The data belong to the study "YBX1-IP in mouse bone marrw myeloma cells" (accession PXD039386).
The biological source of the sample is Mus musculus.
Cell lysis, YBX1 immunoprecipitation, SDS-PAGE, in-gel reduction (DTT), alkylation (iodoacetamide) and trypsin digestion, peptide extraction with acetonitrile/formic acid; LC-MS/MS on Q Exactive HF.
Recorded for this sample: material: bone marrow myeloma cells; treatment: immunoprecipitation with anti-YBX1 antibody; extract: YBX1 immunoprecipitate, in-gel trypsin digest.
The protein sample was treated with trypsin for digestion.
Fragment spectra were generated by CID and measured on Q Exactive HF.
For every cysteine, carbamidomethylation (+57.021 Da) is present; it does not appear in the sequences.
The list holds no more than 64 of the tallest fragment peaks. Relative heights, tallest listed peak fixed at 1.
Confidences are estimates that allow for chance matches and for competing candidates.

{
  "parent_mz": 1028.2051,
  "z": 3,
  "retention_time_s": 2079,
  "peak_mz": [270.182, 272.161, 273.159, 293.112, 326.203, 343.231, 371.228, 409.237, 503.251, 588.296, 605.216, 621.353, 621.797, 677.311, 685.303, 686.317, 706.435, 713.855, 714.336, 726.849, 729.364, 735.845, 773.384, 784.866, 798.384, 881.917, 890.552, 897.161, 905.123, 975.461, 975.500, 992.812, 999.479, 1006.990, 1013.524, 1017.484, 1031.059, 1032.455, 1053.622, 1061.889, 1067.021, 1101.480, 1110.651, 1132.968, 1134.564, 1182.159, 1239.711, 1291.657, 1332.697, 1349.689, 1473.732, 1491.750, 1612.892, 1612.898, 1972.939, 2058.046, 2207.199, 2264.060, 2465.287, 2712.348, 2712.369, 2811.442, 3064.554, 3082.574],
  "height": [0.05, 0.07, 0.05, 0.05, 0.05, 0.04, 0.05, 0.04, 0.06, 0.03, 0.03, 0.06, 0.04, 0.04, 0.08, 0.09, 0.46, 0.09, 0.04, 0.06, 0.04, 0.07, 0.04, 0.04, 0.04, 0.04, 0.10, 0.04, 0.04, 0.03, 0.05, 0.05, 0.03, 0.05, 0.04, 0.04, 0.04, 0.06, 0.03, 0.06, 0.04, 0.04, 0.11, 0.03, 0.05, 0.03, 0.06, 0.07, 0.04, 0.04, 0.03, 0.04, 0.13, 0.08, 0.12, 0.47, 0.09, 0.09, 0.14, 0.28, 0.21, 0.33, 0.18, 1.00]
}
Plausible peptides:
- TGIVMDSGDGVTHTVPIYEGYALPHAILR - 90%
PTMs: none; Molecular formula: C138H216N36O42S; Theoretical neutral mass: 3081.5594 Da; Observed mass: 3081.593 Da; Cleavage: one end was not made by the enzyme; Order not shown by the fragments: T1-G2, M5-D9, G10-V11, T12-T14, P16-E19, P24-R29
Peak annotations:
270.182  GIV internal
272.161  b3
371.228  b4
503.251  PIYE internal
677.311  b14-H2O++
686.317  b14++
706.435  y6
726.849  b15-H2O++
735.845  b15++
890.552  y8
975.500  y27+++
1032.455  b11
1053.622  y9
1110.651  y10
1612.892  y14
1972.939  b19
2207.199  y20
2264.060  b22
2712.348  y25
2811.442  y26
3082.574  precursor